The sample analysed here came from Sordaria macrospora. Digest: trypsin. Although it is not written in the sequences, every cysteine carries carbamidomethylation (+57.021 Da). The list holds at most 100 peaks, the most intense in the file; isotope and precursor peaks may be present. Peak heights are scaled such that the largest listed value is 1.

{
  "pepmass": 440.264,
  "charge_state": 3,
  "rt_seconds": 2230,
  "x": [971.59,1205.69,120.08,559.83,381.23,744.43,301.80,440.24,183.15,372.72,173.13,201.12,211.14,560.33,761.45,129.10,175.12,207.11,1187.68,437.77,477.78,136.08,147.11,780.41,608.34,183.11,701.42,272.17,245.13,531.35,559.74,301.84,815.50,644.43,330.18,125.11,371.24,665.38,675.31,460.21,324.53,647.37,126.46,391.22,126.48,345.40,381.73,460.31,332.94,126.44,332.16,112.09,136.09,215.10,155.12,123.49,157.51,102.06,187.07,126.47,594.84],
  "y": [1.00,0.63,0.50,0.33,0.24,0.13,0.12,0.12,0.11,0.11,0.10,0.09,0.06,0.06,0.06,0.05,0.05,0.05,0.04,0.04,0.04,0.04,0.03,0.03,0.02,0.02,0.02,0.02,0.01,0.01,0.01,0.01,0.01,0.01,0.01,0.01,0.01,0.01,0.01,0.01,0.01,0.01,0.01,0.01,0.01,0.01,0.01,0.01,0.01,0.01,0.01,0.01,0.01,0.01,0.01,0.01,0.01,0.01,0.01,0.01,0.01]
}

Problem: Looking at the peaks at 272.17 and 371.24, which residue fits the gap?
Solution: A difference of 99.07 is observed; it matches valine (V), residue mass 99.07.

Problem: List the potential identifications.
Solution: LSFPLPHRVPR
Match confidence: very high, 99%
Other candidates: none

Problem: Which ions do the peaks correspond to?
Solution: 175.12 = y1, 272.17 = y2, 371.24 = y3, 761.45 = y6, 381.23 = y6++, 437.77 = y7++, 971.59 = y8, 324.53 = y8+++, 559.83 = y9++, 1205.69 = y10, 201.12 = b2, 647.37 = y5-NH3, 744.43 = y6-NH3, 372.72 = y6-NH3++, 477.78 = y8-NH3++, 1187.68 = y10-H2O, 594.84 = y10-NH3++, 183.11 = b2-H2O, 330.18 = b3-H2O, 173.13 = a2, 183.15 = internal PL-CO, 211.14 = internal PL, 245.13 = internal FP, 332.16 = internal SFP, 112.09 = immonium R-NH3, 120.08 = immonium F, 381.73 = y6++ iso1, 560.33 = y9++ iso1